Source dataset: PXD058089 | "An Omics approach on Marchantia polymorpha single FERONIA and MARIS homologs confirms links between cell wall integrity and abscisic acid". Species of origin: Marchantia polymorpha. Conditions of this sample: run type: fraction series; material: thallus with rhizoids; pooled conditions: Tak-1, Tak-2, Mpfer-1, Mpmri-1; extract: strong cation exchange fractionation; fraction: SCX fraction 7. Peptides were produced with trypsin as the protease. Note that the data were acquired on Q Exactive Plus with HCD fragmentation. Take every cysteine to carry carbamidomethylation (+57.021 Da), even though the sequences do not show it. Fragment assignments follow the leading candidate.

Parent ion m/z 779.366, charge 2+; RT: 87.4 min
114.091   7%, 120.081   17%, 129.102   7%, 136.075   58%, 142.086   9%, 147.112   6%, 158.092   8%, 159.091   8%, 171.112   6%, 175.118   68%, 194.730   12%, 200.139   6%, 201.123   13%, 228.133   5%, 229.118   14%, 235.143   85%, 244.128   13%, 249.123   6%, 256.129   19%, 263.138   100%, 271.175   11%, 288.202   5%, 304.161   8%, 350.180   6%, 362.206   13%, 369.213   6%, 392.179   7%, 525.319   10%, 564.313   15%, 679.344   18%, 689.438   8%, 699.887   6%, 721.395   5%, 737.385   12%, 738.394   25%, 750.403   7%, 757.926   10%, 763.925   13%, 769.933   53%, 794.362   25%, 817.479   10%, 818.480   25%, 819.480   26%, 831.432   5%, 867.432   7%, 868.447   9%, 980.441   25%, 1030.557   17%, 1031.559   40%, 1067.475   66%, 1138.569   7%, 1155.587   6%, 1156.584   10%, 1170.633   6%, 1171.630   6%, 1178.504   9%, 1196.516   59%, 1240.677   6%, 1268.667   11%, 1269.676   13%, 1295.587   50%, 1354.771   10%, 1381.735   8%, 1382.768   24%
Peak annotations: 175.12 y1 +R | 304.16 y2 +E | 564.31 y4 +FL | 679.34 y5 +D | 794.36 y6 +D | 980.44 y7 +W | 1067.48 y8 +S | 1196.52 y9 +E | 1295.59 y10 +V | 263.14 b2 +VY | 362.21 b3 +V | 158.09 y1-NH3 | 1178.50 y9-H2O | 235.14 a2 | 201.12 int VE-CO | 229.12 int VE | 392.18 int YVE | 120.08 imm. F | 136.08 imm. Y | 159.09 imm. W
What it could be:
#1 VYVESWDDFLER	near certain
Modifications: none
Elemental formula: C72H100N16O23
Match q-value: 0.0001
Protein match: Signal recognition particle 9 kDa protein (MARPO_0042s0050, A0A2R6X1M6)
Taxon: Marchantia polymorpha
Measured neutral mass: 1556.717 Da